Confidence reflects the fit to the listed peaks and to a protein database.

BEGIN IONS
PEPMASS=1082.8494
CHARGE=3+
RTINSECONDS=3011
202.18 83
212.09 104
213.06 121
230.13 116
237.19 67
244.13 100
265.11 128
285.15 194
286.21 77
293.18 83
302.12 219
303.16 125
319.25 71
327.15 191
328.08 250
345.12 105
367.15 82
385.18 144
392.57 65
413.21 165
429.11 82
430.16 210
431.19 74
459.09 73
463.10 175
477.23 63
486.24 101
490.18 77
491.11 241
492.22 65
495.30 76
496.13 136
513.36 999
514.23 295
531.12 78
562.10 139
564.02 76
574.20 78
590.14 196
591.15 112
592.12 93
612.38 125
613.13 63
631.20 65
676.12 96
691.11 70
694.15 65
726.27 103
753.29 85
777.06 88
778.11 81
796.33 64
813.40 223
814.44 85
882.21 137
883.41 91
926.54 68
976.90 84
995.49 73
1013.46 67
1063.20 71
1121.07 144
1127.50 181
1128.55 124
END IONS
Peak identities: 303.16 = y2 +RK | 513.36 = y4 +PL | 612.38 = y5 +V | 813.40 = y7 +SN | 926.54 = y8 +L | 1013.46 = y9 +S | 1127.50 = y10 +N | 1063.20 = y18++ | 302.12 = b2 +WD | 430.16 = b3 +Q | 531.12 = b4 +T | 694.15 = b5 +Y | 285.15 = y2-H2O | 495.30 = y4-H2O | 796.33 = y7-NH3 | 995.49 = y9-H2O | 777.06 = y14-H2O++ | 431.19 = b3 isotope | 514.23 = y4 isotope | 814.44 = y7 isotope | 1128.55 = y10 isotope
Top hit: WDQTYTPDDYVYEISQDNSLSNVPLRK (secure, 99%)
Modifications: none; Formula: C144H212N36O50; Theoretical neutral mass: 3245.5153 Da; Error: +3.4 ppm; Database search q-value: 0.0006; Protein match: D-alanyl-D-alanine carboxypeptidase DacA (dacA, P08750); Position in protein: 88-114

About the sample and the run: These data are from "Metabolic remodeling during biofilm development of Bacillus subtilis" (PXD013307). The sample material stems from Bacillus subtilis subsp. subtilis NCIB 3610 = ATCC 6051 = DSM 10. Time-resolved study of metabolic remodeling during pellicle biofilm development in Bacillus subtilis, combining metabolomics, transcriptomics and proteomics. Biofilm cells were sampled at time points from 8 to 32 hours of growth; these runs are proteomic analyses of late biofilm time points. The sample: strain: NCIB 3610; material: pellicle biofilm cells; time: 32 h. Protease for the digest: trypsin. The fragmentation method was HCD. Expect fragment mass errors of up to 0.5 m/z.